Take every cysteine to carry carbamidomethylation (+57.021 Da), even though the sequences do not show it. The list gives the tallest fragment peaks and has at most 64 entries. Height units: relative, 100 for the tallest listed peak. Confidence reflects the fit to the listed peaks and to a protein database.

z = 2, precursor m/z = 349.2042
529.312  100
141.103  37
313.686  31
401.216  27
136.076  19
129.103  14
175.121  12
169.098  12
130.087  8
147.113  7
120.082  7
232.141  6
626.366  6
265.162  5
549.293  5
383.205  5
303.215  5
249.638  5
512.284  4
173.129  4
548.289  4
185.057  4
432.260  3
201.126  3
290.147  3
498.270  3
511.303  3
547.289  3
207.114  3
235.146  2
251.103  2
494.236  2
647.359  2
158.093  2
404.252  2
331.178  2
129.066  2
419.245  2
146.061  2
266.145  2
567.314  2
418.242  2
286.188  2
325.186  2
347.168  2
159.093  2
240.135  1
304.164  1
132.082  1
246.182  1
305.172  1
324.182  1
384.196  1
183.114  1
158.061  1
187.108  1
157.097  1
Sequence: APPSGIR
Estimated confidence: 0.95
Formula: C30H52N10O9
Intensity explained: 55%
Cleavages seen: 4 of 6
Protein match: GTPase Der (Q9FLE0)
Species: Arabidopsis thaliana
Order taken from the database: S4-I6
Annotation: 141.103 [a2], 158.093 [y1-NH3], 169.098 [b2], 175.121 [y1], 265.162 [y5++], 305.172 [y6-NH3++], 313.686 [y6++], 432.260 [y4], 511.303 [y5-H2O], 512.284 [y5-NH3], 529.312 [y5], 626.366 [y6]

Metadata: Sample species: Arabidopsis thaliana. Sample conditions: strain: Col-0; genotype: wild type; material: seedlings (cotyledons); treatment: none (no lincomycin); time: 6 days after sowing; extract: soluble protein fraction. Proteolysis: trypsin. The data come from Q Exactive.